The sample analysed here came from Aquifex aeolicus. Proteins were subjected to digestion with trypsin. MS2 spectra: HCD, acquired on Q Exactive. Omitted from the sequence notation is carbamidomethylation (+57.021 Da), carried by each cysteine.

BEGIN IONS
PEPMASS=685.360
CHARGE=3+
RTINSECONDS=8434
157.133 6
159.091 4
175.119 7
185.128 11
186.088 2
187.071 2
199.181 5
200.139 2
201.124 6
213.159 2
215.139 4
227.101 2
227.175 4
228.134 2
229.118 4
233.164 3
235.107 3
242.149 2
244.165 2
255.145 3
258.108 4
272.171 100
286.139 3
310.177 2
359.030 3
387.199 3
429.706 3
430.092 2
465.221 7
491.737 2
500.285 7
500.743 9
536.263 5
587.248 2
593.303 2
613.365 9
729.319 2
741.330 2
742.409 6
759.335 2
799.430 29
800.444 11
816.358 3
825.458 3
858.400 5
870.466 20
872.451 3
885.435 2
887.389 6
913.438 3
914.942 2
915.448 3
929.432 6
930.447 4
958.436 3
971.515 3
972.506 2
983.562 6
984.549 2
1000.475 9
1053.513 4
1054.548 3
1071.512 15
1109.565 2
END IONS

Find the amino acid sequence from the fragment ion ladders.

The neutral mass of the precursor (m/z 685.360, 3+) is 2053.058 Da.

We read the y series from the C-terminus, starting from water plus a proton (19.018):
y1 175.119: +156.101 = R
y2 272.171: +97.052 = P
y3 387.199: +115.028 = D
y4 500.285: +113.086 = L/I
y5 613.365: +113.080 = L/I
y6 742.409: +129.044 = E
y7 799.430: +57.021 = G
y8 870.466: +71.036 = A
y9 983.562: +113.096 = L/I
Spacing between the final y ion and MH+: 1070.50 = a gap of unknown composition

b series, reading in from the N-terminus, initial value a proton (1.007):
b2 185.128: +184.121 = a gap that may be A + L/I (this step gives no order)
b? 759.335: +574.207 = a gap of unknown composition
b? 858.400: +99.065 = V
b? 929.432: +71.032 = A
b? 1000.475: +71.043 = A
b? 1071.512: +71.037 = A

What the steps support is (184.121 Da)(574.207 Da)VAAALAGELLDPR; they leave the rest open. L is written for L/I.

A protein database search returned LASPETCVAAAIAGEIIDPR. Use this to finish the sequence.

184.121 Da is LA, whose residues add up to 184.121.
574.207 Da is SPETC(+57.02), whose residues add up to 574.206.
The whole peptide comes to 2053.051 Da, against 2053.058 measured.

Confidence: 0.99
Peak annotations:
m/z 175.12: y1
m/z 272.17: y2
m/z 387.20: y3
m/z 500.29: y4
m/z 613.37: y5
m/z 742.41: y6
m/z 799.43: y7
m/z 870.47: y8
m/z 983.56: y9
m/z 185.13: b2
m/z 759.34: b7
m/z 858.40: b8
m/z 929.43: b9
m/z 1000.48: b10
m/z 1071.51: b11
m/z 255.15: y2-NH3
m/z 741.33: b7-H2O
m/z 1053.51: b11-H2O
m/z 157.13: a2
m/z 244.17: a3
m/z 187.07: internal-GE
m/z 199.18: internal-II-CO
m/z 201.12: internal-ID-CO
m/z 227.10: internal-PE
m/z 227.18: internal-II
m/z 229.12: internal-ID
m/z 242.15: internal-VAA
m/z 258.11: internal-AGE
m/z 587.25: internal-PETCV